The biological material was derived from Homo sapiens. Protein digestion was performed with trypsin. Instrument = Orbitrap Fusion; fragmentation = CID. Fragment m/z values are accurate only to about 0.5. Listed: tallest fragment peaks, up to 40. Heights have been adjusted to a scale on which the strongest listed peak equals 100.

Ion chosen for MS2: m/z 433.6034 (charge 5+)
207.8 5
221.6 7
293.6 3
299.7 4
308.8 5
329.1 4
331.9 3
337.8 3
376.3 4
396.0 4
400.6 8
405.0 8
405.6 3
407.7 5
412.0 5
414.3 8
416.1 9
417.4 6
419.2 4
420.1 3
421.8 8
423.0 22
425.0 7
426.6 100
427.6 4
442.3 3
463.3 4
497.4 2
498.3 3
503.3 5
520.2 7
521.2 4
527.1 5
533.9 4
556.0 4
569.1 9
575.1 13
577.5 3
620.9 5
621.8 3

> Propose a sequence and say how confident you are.
(+304.21)-HGSGSGHSSSHGQHGSGSGR - very high

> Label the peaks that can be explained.
y19^3 575.1
y6 520.2
y5 463.3
y4 376.3
b1 442.3